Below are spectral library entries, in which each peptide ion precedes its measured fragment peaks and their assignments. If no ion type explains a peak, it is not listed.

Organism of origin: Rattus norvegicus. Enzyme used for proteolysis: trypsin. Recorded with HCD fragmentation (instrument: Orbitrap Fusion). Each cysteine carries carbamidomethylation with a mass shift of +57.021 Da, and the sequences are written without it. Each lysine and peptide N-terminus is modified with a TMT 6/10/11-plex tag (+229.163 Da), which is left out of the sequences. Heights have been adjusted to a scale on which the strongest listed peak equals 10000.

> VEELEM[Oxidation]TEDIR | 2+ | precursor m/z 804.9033
158.092 725 y1-NH3
175.119 3240 y1
230.170 4165 cleaved tag
243.134 207 EL internal
259.092 316 EE internal
271.176 903 y2-NH3
288.203 10000 y2
301.244 1372 a1
329.239 1195 b1
346.124 240 TED internal
403.230 454 y3
430.287 570 a2
458.281 1622 b2
532.272 828 y4
559.329 847 a3
587.324 3274 b3
633.320 380 y5
672.413 587 a4
700.407 1646 b4
716.357 446 y6-CH4SO
772.904 983 precursor-CH4SO++
801.455 657 a5
829.450 1810 b5
912.488 445 b6-CH4SO
958.484 387 b6-H2O
1087.524 260 y9-CH4SO
1216.566 404 y10-CH4SO
1257.603 706 b9-CH4SO
P(correct): 0.99

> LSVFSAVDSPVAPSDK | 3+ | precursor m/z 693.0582
120.081 1097 imm. F
157.097 539 SP-CO internal
169.133 2832 PV-CO internal
185.092 377 SP internal
197.128 1449 PV internal
203.066 280 DS internal
215.102 347 VD internal
230.170 3765 cleaved tag
266.150 209 SPV-H2O internal
268.166 818 PVA internal
282.108 421 DSP-H2O internal
284.160 319 SPV internal
286.140 305 AVD internal
300.119 312 DSP internal
315.260 495 a1
338.198 2136 y4++
343.255 1207 b1
376.276 5156 y1
430.287 2056 b2
491.303 1783 y2
501.361 942 a3
511.345 474 b3-H2O
529.355 4155 b3
560.325 212 y3-H2O
578.335 3582 y3
648.428 450 a4
657.377 363 y4-H2O
675.388 10000 y4
676.424 2607 b4
735.461 447 a5
745.445 2993 b5-H2O
746.427 2395 y5
763.456 3923 b5
806.498 772 a6
816.482 1426 b6-H2O
834.492 5356 b6
845.493 580 y6
905.564 285 a7
933.561 1409 b7
942.545 645 y7
1048.588 2404 b8
1107.624 266 a9
1117.609 1666 b9-H2O
1135.619 1356 b9
P(correct): 0.99

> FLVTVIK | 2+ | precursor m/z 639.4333
120.080 435 imm. F
173.128 225 VT-CO internal
183.113 158 VT-H2O internal
185.165 184 LV-CO internal
201.123 210 VT internal
213.159 211 LV internal
230.170 10000 cleaved tag
296.197 339 LVT-H2O internal
314.207 368 LVT internal
349.244 2795 a1
376.276 4563 y1
377.239 6177 b1
413.276 154 LVTV internal
462.328 1420 a2
489.360 3542 y2
490.323 5728 b2
561.397 734 a3
588.429 1920 y3
589.392 3669 b3
630.427 157 precursor-H2O++
662.444 306 a4
672.429 1315 b4-H2O
689.476 3420 y4
690.439 3530 b4
761.513 544 a5
771.497 1250 b5-H2O
788.545 2163 y5
789.507 2009 b5
901.628 1511 y6
902.592 1034 b6
P(correct): 0.99